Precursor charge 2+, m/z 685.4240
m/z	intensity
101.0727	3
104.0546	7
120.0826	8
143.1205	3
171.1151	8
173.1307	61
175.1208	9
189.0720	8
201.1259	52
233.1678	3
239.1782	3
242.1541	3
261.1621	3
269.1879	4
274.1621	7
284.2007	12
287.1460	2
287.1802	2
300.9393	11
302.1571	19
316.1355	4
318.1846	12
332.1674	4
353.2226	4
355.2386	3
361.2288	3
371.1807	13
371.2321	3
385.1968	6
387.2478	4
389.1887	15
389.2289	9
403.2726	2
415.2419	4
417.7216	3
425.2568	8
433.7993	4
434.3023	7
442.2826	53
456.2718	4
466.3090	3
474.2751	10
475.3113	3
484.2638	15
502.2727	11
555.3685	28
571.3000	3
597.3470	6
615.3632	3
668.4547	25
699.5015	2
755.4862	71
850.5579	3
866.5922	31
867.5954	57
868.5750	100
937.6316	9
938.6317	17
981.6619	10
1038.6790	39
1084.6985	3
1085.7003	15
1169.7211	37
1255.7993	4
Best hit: TVMGILSLLPGLR
Estimated probability: 99%
Mods: none; Molecular formula: C62H112N16O16S; Monoisotopic mass: 1368.8163 Da; Mass error: +12.5 ppm; Cleavages seen: 9 of 12; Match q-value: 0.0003
Peak identities:
- 104.0546: imm M
- 143.1205: internal GI-CO
- 171.1151: internal GI
- 173.1307: a2
- 175.1208: y1
- 189.0720: internal MG
- 201.1259: b2
- 284.2007: internal GIL
- 302.1571: internal MGI
- 332.1674: b3
- 371.1807: b4-H2O
- 371.2321: internal GILS
- 389.1887: b4
- 415.2419: internal MGIL
- 425.2568: y4-NH3
- 442.2826: y4
- 484.2638: b5-H2O
- 502.2727: b5
- 555.3685: y5
- 597.3470: b6-H2O
- 615.3632: b6
- 668.4547: y6
- 755.4862: y7
- 850.5579: y8-H2O
- 868.5750: y8
- 981.6619: y9
- 1038.6790: y10
- 1169.7211: y11

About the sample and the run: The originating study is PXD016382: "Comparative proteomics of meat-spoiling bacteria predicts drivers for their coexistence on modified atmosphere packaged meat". Sample conditions: material: bacterial cells; medium: meat simulation medium; time: exponential growth phase. The digesting enzyme was trypsin. Spectra from Q Exactive HF-X, fragmentation method HCD.